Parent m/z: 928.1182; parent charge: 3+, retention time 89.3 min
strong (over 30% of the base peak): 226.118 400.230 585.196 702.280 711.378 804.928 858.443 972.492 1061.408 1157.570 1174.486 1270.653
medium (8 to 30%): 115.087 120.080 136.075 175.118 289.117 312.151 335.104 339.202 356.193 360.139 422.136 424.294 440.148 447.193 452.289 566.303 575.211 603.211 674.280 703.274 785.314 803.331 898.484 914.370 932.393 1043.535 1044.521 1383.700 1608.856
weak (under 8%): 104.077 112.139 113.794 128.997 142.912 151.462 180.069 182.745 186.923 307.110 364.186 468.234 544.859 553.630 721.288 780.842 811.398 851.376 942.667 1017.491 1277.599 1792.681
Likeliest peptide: (ac)-M(ox)YSYVTEELPQLINANFPVDPQR - confident
Elemental formula: C125H188N30O40S | Matched intensity: 76% | Protein: S-formylglutathione hydrolase (ESD, P10768) | Residues: 120-142 | Taxon: Homo sapiens
Labelled peaks:
- 120.080: imm(F)
- 136.075: imm(Y)
- 175.118: y1
- 226.118: int(PQ)
- 289.117: b2-CH4SO
- 335.104: b2-H2O
- 339.202: int(LPQ)
- 356.193: y6++
- 360.139: int(TEE)
- 364.186: int(YVT)
- 400.230: y3
- 422.136: b3-H2O
- 440.148: b3
- 452.289: int(LPQL)
- 585.196: b4-H2O
- 603.211: b4
- 702.280: b5
- 711.378: y6
- 785.314: b6-H2O
- 803.331: b6
- 804.928: y14++
- 858.443: y7
- 972.492: y8
- 1043.535: y9
- 1061.408: b8
- 1157.570: y10
- 1174.486: b9
- 1270.653: y11
- 1608.856: y14

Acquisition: The sample was prepared from Homo sapiens. Protease for the digest: trypsin. Acquired with HCD fragmentation.